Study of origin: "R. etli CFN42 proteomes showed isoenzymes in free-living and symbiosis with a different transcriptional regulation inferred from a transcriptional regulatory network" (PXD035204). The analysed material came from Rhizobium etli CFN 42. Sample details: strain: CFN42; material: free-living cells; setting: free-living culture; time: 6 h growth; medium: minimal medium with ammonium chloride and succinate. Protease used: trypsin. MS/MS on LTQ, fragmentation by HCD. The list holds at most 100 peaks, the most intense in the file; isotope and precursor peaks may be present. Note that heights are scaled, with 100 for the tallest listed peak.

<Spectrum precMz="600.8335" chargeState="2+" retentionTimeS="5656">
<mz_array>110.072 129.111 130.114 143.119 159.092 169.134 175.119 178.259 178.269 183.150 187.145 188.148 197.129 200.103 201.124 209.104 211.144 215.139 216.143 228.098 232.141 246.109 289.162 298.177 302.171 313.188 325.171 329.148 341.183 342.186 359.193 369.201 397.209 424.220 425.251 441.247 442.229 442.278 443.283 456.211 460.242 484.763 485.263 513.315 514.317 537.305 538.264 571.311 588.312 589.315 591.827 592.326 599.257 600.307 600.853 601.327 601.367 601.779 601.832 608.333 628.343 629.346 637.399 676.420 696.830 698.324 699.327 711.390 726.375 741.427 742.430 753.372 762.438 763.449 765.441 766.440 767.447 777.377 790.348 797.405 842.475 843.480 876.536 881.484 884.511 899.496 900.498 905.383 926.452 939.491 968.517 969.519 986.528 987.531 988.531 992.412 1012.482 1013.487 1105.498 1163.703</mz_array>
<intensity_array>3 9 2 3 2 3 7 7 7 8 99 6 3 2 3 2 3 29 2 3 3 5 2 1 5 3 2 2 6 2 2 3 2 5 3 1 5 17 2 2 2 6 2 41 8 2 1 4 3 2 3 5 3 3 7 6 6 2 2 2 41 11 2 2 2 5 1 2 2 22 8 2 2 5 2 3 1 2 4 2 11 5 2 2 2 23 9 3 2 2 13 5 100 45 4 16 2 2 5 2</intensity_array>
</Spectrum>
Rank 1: TLSGTIDAPLGR [99%]
Modified residues: none
Elemental formula: C51H89N15O18
Mass error: +1.2 ppm
Cleavages seen: 9 of 11
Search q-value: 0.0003
Protein's organism: Rhizobium etli
Residues whose order the peaks leave open: T1-L2, P9-L10
Fragment ions: y1 = 175.119 | int(PL-CO) = 183.150 | a2 = 187.145 | a2 13C = 188.148 | b2-H2O = 197.129 | int(LS) = 201.124 | int(PL) = 211.144 | b2 = 215.139 | b2 13C = 216.143 | int(SGT-H2O) = 228.098 | y2 = 232.141 | int(SGT) = 246.109 | b3 = 302.171 | b4-H2O = 341.183 | b4-H2O 13C = 342.186 | b4 = 359.193 | int(IDAP) = 397.209 | y4-NH3 = 425.251 | y9-H2O++ = 441.247 | b5-H2O = 442.229 | y4 = 442.278 | y4 13C = 443.283 | b5 = 460.242 | y10-H2O++ = 484.763 | y10-H2O++ 13C = 485.263 | y5 = 513.315 | y5 13C = 514.317 | precursor-H2O++ = 591.827 | precursor-NH3++ = 592.326 | y6 = 628.343 | y6 13C = 629.346 | y7 = 741.427 | y7 13C = 742.430 | y8 = 842.475 | y8 13C = 843.480 | y9-H2O = 881.484 | y9 = 899.496 | y9 13C = 900.498 | y10-H2O = 968.517 | y10-H2O 13C = 969.519 | y10 = 986.528 | y10 13C = 987.531 | y10 13C2 = 988.531